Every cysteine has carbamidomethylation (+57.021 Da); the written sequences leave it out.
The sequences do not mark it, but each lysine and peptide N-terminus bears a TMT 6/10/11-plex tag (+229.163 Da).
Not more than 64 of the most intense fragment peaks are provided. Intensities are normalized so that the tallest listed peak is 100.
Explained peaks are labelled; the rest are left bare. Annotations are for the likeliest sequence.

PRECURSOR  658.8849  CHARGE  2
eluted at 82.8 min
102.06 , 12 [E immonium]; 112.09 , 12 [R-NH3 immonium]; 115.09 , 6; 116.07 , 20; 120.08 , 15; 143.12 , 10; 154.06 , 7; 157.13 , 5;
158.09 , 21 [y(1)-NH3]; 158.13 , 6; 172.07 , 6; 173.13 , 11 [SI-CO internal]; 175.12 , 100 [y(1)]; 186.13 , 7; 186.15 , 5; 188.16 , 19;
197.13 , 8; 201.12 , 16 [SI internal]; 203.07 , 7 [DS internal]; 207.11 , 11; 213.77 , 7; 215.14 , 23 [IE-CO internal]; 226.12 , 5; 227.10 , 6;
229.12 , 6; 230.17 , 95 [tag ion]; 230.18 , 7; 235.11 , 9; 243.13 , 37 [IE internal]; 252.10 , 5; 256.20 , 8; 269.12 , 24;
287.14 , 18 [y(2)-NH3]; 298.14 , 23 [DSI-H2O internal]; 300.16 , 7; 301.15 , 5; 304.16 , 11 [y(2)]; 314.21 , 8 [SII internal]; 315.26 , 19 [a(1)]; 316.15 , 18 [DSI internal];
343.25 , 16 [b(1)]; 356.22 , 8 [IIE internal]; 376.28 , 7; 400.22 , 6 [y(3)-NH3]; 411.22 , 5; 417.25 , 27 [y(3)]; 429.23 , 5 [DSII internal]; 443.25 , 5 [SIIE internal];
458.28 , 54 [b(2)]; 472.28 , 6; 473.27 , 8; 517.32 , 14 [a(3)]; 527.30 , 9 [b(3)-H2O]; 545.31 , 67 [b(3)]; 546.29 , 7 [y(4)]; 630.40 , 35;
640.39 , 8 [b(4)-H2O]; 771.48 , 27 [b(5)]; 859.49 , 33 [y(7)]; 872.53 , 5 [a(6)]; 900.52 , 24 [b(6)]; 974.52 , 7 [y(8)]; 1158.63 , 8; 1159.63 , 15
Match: LDSIIEIER
Confidence: near certain
PTMs: only the fixed ones
Elemental formula: C55[13C]4H102N13[15N]O19
Mass error: +0.2 ppm
Cleavages seen: 7 of 8
Protein: Telomere-associated protein RIF1 (Rif1, Q9XZ34)
Protein's organism: Drosophila melanogaster
Observed mass: 1315.755 Da

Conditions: The biological source of the sample is Drosophila melanogaster. EdU pulse (about 10 min) or thymidine chase (30 min), formaldehyde fixation, click biotinylation, streptavidin capture; trypsin digestion, TMT10plex labelling, MudPIT LC-MS/MS on Exploris 480 (embryos) or Q Exactive HF (S2 cells), Proteome Discoverer search results. Experimental condition: material: whole embryos; time: 3-5 h after egg laying (post-MZT); extract: iPOND streptavidin pull-down of EdU-labelled nascent chromatin; multiplexed conditions: EdU pulse and thymidine chase replicates. Proteins were digested with trypsin. Note that fragmentation was by HCD.